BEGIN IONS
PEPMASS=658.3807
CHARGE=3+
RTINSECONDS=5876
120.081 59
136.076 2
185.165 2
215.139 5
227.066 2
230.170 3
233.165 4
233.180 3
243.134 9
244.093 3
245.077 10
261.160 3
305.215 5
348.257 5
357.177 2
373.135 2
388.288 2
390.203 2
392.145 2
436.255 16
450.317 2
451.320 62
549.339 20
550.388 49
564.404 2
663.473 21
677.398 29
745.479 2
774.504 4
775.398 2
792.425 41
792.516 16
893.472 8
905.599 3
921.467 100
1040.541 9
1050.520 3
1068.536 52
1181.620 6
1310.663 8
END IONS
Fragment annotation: 451.32 (y1 +K[+304.2071]), 550.39 (y2 +V), 663.47 (y3 +L), 792.52 (y4 +E), 905.60 (y5 +L), 436.26 (b1 +[+304.2071]-M), 549.34 (b2 +L), 677.40 (b3 +Q), 792.43 (b4 +D), 921.47 (b5 +E), 1068.54 (b6 +F), 1181.62 (b7 +L), 1310.66 (b8 +E), 774.50 (y4-H2O), 775.40 (b4-NH3), 1050.52 (b6-H2O), 893.47 (a5), 1040.54 (a6), 215.14 (int LE-CO), 227.07 (int DE-H2O), 233.17 (int FL-CO), 243.13 (int LE), 244.09 (int QD), 245.08 (int DE), 261.16 (int FL), 357.18 (int LQD), 373.14 (int QDE), 390.20 (int EFL), 392.15 (int DEF), 120.08 (immonium F), 305.22 (intact tag)
Peptide call: [+304.2071]-MLQDEFLELVK[+304.2071]
ID confidence: very high
Alternative assignments: none in contention
PTMs: a TMTpro tag on the N-terminus and a TMTpro tag on K11 | Formula: C78[13C]14H151N15[15N]4O25S | Theoretical neutral mass: 1972.1200 Da | Share of listed intensity explained: 96% | Protein: Protein SERAC1 (Serac1, A0ABK0L0E4) | Position in protein: 575-585 | Order not shown by the fragments: none

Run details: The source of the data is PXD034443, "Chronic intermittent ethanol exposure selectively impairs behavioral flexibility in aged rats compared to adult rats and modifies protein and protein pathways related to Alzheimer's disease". Biological source: Rattus norvegicus. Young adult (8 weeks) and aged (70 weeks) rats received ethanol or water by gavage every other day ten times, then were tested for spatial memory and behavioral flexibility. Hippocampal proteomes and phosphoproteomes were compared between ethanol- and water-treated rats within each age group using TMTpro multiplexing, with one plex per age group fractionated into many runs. The protease used was trypsin. Instrument | Q Exactive HF.